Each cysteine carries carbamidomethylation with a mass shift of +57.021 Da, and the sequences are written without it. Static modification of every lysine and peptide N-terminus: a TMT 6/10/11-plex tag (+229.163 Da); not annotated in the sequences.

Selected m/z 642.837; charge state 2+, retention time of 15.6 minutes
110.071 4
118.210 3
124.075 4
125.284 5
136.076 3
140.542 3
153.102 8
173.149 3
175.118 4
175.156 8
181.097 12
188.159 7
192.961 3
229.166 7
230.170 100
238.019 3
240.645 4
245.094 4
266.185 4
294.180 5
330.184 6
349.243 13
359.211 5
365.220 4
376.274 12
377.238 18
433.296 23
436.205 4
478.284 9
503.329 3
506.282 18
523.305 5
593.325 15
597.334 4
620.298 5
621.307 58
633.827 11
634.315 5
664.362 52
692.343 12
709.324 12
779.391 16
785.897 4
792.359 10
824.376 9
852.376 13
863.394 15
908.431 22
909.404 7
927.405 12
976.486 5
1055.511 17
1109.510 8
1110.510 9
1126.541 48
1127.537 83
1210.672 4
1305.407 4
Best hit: FEDACGK [firm]
Intensity explained: 52%
Bond coverage: 6 of 6
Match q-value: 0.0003
Neutral mass: 1283.659 Da
Residues the ladder does not order: none
Interpreted peaks:
110.071 4 unassigned
118.210 3 unassigned
124.075 4 unassigned
125.284 5 unassigned
136.076 3 unassigned
140.542 3 unassigned
153.102 8 unassigned
173.149 3 unassigned
175.118 4 unassigned
175.156 8 unassigned
181.097 12 unassigned
188.159 7 unassigned
192.961 3 unassigned
229.166 7 unassigned
230.170 100 cleaved tag
238.019 3 unassigned
240.645 4 unassigned
245.094 4 unassigned
266.185 4 unassigned
294.180 5 unassigned
330.184 6 unassigned
349.243 13 a(1)
359.211 5 unassigned
365.220 4 unassigned
376.274 12 y(1)
377.238 18 b(1)
433.296 23 y(2)
436.205 4 unassigned
478.284 9 a(2)
503.329 3 unassigned
506.282 18 b(2)
523.305 5 unassigned
593.325 15 y(3)
597.334 4 unassigned
620.298 5 unassigned
621.307 58 b(3)
633.827 11 precursor-H2O++
634.315 5 unassigned
664.362 52 y(4)
692.343 12 b(4)
709.324 12 unassigned
779.391 16 y(5)
785.897 4 unassigned
792.359 10 unassigned
824.376 9 a(5)
852.376 13 b(5)
863.394 15 unassigned
908.431 22 y(6)
909.404 7 unassigned
927.405 12 unassigned
976.486 5 unassigned
1055.511 17 unassigned
1109.510 8 unassigned
1110.510 9 unassigned
1126.541 48 unassigned
1127.537 83 unassigned
1210.672 4 unassigned
1305.407 4 unassigned

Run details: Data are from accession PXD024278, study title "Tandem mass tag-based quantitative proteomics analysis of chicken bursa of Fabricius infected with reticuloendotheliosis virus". Sample species: Gallus gallus. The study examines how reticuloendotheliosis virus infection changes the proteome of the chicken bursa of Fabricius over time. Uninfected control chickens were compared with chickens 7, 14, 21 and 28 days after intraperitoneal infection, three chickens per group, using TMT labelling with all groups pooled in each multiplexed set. Experimental condition: strain: specific-pathogen-free chicken; material: bursa of Fabricius; fraction: 5. The digesting enzyme was trypsin. Setup: Q Exactive Plus, HCD.